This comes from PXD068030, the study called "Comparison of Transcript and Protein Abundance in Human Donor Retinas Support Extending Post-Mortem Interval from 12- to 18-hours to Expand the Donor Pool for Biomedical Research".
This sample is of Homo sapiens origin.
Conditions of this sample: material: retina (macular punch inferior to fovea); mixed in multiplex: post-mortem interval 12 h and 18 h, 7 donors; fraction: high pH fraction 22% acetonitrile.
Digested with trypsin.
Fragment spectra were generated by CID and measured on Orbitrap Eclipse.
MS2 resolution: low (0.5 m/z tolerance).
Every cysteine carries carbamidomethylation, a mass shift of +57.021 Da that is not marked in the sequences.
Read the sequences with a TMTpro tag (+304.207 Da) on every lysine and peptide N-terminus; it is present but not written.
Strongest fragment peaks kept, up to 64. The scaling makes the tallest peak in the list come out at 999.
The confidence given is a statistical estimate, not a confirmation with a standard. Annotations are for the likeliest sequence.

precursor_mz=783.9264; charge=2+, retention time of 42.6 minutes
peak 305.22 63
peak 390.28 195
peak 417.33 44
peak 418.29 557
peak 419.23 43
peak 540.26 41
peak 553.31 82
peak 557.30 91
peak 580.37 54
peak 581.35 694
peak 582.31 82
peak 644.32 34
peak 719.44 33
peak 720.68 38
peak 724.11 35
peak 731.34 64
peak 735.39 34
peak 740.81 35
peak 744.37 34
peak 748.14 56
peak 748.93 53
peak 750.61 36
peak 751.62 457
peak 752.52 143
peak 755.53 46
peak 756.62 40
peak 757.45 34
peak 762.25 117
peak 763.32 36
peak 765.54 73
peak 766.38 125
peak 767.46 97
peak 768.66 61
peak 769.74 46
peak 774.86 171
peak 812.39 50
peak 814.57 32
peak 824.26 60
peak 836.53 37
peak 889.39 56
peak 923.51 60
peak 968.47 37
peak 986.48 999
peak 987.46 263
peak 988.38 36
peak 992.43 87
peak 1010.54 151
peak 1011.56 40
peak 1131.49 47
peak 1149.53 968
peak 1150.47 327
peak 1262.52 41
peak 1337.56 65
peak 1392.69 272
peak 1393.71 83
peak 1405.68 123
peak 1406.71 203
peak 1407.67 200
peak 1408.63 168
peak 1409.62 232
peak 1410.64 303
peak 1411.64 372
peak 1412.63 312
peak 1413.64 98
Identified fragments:
- y5, 557.30
- y6 +S, 644.32
- y7 +S, 731.34
- y9 +GT, 889.39
- y10 +P, 986.48
- y11 +Y, 1149.53
- b1 +I, 418.29
- b2 +Y, 581.35
- b4 +PG, 735.39
- b5 +T, 836.53
- b6 +S, 923.51
- b7 +S, 1010.54
- b11, 1392.69
- y5-NH3, 540.26
- y10-H2O, 968.47
- y11-H2O, 1131.49
- b7-H2O, 992.43
- a1, 390.28
- a2, 553.31
- precursor-H2O^2+, 774.86
- b1 iso1, 419.23
- b2 iso1, 582.31
- y10 iso1, 987.46
- b7 iso1, 1011.56
- y11 iso1, 1150.47
- b11 iso1, 1393.71
Proposed peptides:
1) IYPGTSSPAVDR, probability 0.99
PTMs: only the fixed ones
Molecular formula: C63[13C]7H112N16[15N]2O22
Monoisotopic mass: 1565.8374 Da
Precursor mass error: +0.5 ppm
Share of listed intensity explained: 58%
Cleavages seen: 8 of 11
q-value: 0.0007
Source protein: Retinal-specific phospholipid-transporting ATPase ABCA4 (ABCA4, P78363)
Residues: 1946-1957
Precursor neutral mass: 1565.838 Da